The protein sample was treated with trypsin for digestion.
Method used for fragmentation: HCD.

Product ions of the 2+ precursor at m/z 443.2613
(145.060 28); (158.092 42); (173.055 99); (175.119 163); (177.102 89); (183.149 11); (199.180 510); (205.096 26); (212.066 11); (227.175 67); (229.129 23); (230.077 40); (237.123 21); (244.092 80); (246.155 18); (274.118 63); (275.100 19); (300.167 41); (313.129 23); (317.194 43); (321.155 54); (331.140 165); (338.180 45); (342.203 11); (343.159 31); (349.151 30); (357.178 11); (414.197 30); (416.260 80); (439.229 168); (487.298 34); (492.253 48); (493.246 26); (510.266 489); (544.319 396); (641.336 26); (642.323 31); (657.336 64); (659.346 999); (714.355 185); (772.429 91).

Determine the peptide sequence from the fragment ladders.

The precursor sits at m/z 443.2613 with charge 2+, so the neutral mass is 884.508 Da.

The y-ion series, read from the C-terminus, with a start of 19.018 (water plus a proton):
y1 175.119: +156.101 = R
y2 246.155: +71.036 = A
y3 317.194: +71.039 = A
y4 416.260: +99.066 = V
y5 487.298: +71.038 = A
y6 544.319: +57.021 = G
y7 659.346: +115.027 = D
y8 772.429: +113.083 = L/I
Mass difference, last y ion to MH+: 113.09 = L/I

We read the b series from the N-terminus, starting from a proton (1.007):
b2 227.175: +226.168 = tentatively L/I + L/I
b3 342.203: +115.028 = D

The assignment is LIDGAVAAR, and calculation gives its mass as 884.508 Da. The mass differences alone cannot distinguish L from I.

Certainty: secure, 99%
Interpreted peaks: 145.060 internal-DG-CO; 158.092 y1-NH3; 173.055 internal-DG; 175.119 y1; 199.180 a2; 227.175 b2; 229.129 y2-NH3; 244.092 internal-DGA; 246.155 y2; 300.167 y3-NH3; 317.194 y3; 342.203 b3; 343.159 internal-DGAV; 357.178 internal-IDGA; 416.260 y4; 487.298 y5; 544.319 y6; 641.336 y7-H2O; 642.323 y7-NH3; 659.346 y7; 772.429 y8